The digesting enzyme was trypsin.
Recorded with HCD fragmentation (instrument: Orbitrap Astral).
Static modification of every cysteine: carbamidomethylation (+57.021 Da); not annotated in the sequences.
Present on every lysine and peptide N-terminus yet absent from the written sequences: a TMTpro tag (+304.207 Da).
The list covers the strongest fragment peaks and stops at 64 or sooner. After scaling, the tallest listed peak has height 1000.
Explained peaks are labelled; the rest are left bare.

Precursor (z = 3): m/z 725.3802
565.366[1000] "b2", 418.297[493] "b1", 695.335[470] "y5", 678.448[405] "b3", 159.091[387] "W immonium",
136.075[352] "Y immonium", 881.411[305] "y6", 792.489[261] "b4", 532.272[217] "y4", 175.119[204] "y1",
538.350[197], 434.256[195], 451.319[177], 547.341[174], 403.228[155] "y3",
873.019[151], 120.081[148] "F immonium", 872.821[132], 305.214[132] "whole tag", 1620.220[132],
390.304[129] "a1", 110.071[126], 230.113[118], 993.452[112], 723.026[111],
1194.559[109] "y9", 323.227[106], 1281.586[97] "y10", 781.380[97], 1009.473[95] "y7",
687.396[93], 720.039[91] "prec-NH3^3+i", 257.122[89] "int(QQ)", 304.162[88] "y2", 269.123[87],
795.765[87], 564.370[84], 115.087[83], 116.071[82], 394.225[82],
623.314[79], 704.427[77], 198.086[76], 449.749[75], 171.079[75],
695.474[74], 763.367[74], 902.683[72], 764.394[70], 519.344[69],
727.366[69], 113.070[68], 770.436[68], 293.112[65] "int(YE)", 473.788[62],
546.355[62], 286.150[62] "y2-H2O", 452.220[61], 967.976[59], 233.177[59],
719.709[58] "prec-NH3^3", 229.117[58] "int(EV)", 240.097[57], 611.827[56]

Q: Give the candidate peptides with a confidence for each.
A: LFLNTSGQQWYEVER
Probability: 0.99

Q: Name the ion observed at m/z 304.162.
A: That's y2 at m/z 304.162, in other words the last 2 residues (ER), charge 1+.

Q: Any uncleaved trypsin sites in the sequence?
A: No missed cleavages.